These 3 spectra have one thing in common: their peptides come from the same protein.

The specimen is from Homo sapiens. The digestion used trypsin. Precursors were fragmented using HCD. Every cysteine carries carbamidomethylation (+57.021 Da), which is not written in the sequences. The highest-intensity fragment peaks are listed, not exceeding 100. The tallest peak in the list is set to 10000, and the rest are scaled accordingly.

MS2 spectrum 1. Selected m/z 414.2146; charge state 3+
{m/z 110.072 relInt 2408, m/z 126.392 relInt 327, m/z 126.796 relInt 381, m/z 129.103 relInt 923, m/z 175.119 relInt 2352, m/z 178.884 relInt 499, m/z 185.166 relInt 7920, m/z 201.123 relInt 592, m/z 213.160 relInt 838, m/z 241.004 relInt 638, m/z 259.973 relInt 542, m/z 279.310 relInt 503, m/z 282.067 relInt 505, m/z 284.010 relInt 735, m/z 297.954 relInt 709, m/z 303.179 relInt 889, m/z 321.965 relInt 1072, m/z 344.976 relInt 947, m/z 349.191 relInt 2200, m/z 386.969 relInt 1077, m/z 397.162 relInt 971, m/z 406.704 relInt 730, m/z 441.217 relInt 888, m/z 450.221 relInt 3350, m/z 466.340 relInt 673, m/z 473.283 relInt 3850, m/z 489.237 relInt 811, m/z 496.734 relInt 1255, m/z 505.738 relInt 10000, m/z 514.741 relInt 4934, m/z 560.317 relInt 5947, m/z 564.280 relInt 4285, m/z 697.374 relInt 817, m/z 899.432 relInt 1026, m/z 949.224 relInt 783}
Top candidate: LVQ(deam)SDHSAVQR, probability 99%
Assignments: {"110.072": "immonium H", "175.119": "y1", "185.166": "a2", "213.160": "b2", "303.179": "y2", "349.191": "y6^2", "406.704": "y7^2", "441.217": "y8-18^2", "450.221": "y8^2", "473.283": "y4", "505.738": "y9-18^2", "514.741": "y9^2", "560.317": "y5", "564.280": "y10^2", "697.374": "y6", "899.432": "y8"}

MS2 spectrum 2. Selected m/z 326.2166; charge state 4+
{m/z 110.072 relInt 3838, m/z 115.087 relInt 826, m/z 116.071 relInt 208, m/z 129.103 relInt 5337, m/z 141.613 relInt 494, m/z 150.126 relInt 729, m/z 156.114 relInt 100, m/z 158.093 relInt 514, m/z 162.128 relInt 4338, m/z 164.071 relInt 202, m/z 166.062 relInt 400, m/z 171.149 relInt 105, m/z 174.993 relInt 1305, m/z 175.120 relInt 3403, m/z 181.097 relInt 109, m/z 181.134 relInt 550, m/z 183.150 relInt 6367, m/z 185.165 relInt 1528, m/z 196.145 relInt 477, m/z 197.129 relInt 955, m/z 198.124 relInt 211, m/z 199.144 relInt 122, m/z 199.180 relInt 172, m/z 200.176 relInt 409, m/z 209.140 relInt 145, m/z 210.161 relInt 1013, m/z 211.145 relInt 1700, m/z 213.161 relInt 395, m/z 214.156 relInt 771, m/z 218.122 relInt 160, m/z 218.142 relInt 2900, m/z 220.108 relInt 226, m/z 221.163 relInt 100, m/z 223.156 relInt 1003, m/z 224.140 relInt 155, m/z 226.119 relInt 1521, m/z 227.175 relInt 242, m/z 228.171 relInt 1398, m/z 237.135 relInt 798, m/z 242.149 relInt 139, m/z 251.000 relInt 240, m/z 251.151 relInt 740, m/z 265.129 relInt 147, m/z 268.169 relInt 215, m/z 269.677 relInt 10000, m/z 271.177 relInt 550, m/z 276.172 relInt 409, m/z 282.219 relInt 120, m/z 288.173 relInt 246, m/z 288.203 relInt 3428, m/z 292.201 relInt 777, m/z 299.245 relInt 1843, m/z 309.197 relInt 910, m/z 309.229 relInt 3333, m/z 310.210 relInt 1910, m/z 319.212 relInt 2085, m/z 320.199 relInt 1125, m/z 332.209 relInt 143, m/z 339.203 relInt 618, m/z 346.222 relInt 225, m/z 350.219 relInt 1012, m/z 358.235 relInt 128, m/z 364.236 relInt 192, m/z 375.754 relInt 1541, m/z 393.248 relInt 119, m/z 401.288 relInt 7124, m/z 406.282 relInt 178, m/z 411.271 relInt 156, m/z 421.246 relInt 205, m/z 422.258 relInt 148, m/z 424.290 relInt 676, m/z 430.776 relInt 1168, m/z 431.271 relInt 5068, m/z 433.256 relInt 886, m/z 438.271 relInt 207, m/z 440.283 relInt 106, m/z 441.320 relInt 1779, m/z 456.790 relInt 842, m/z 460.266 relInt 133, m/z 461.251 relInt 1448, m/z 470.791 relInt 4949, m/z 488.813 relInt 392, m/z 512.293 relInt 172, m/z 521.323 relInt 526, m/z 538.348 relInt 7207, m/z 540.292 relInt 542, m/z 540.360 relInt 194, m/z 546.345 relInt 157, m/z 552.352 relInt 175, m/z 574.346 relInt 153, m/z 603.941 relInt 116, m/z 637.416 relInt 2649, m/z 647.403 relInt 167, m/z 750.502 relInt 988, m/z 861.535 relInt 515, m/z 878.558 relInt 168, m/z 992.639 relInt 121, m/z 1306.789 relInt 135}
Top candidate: KVVPQLVHILR, probability 99%
Assignments: {"110.072": "immonium H", "158.093": "y1-17", "171.149": "int(VV-28)", "175.120": "y1", "185.165": "int(LV-28)", "197.129": "int(VP)", "198.124": "int(PQ-28)", "199.144": "int(VV)", "199.180": "int(IL-28)", "200.176": "a2", "209.140": "int(VH-28)", "210.161": "b2-18", "211.145": "b2-17", "213.161": "int(LV)", "214.156": "int(QL-28)", "223.156": "int(HI-28)", "226.119": "int(PQ)", "227.175": "int(IL)", "228.171": "b2", "237.135": "int(VH)", "242.149": "int(QL)", "251.151": "int(HI)", "268.169": "b5-17^2", "269.677": "y4^2", "271.177": "y2-17", "288.203": "y2", "299.245": "a3", "309.229": "b3-18", "310.210": "b3-17", "319.212": "y5^2", "339.203": "int(PQL)", "350.219": "int(LVH)", "364.236": "int(HIL)", "375.754": "y6^2", "401.288": "y3", "406.282": "b4-18", "424.290": "b4", "431.271": "y7-17^2", "438.271": "int(VPQL)", "521.323": "y4-17", "538.348": "y4", "552.352": "b5", "637.416": "y5", "750.502": "y6", "861.535": "y7-17", "878.558": "y7"}

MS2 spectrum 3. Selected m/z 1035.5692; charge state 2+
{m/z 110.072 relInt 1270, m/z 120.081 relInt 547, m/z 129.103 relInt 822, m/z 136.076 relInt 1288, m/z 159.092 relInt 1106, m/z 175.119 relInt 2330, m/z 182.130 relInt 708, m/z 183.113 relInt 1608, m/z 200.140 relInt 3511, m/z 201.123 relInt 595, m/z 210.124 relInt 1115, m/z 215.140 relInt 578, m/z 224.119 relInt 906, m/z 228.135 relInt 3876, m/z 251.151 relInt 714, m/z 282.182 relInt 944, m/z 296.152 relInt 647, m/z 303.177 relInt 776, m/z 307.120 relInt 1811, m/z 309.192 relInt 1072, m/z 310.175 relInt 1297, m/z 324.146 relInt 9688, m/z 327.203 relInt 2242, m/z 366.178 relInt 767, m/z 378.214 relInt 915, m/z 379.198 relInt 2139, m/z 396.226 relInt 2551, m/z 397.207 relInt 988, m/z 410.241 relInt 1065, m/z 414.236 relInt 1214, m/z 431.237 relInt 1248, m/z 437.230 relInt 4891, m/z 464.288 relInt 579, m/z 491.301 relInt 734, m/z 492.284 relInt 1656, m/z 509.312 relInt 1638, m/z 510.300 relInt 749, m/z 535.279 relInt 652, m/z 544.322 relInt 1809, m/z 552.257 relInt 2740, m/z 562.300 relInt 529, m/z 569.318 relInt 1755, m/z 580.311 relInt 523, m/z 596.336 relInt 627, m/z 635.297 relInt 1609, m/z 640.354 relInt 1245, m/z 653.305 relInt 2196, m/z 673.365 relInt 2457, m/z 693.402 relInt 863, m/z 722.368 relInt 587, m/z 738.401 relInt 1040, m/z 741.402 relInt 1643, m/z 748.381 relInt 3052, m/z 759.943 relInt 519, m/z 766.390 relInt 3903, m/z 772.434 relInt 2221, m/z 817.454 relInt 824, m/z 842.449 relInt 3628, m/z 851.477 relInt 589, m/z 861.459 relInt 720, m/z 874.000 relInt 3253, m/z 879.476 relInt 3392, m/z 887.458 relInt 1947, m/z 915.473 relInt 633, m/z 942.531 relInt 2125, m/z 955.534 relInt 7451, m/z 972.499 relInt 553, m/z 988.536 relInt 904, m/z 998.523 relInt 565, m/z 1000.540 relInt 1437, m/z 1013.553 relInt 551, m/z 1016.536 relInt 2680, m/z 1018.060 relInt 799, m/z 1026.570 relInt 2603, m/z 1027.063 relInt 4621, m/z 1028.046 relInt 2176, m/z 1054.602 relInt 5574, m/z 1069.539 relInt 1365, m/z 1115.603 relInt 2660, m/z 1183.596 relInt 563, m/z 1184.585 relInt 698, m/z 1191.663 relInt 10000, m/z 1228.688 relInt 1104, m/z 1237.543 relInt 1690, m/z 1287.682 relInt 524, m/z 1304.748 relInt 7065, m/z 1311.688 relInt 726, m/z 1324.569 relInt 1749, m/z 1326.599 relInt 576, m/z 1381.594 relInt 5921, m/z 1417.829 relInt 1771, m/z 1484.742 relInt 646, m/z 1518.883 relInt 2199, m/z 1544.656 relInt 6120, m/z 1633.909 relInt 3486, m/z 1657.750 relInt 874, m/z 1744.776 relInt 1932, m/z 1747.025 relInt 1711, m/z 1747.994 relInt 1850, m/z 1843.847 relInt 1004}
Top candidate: WHIDTILHVLTTAGTHVR, probability 99%
Assignments: {"110.072": "immonium H", "159.092": "immonium W", "175.119": "y1", "215.140": "int(TI)", "251.151": "int(HI)", "296.152": "a2", "324.146": "b2", "366.178": "int(HID)", "437.230": "b3", "552.257": "b4", "569.318": "y5", "596.336": "y11^2", "635.297": "b5-18", "640.354": "y6", "653.305": "b5", "738.401": "a6", "741.402": "y7", "748.381": "b6-18", "759.943": "y14^2", "766.390": "b6", "817.454": "y15^2", "842.449": "y8", "851.477": "a7", "861.459": "b7-18", "874.000": "y16^2", "879.476": "b7", "942.531": "y17^2", "955.534": "y9", "988.536": "a8", "998.523": "b8-18", "1016.536": "b8", "1026.570": "precursor-18^2", "1027.063": "precursor-17^2", "1054.602": "y10", "1115.603": "b9", "1191.663": "y11", "1228.688": "b10", "1304.748": "y12", "1417.829": "y13", "1518.883": "y14", "1633.909": "y15"}

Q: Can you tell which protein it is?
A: AP-1 complex subunit gamma-like 2 (AP1G2, O75843).

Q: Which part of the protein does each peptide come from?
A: KVVPQLVHILR (215-225), LVQSDHSAVQR (336-346), WHIDTILHVLTTAGTHVR (418-435).

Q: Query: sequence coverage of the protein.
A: 5% (40 of 785 residues).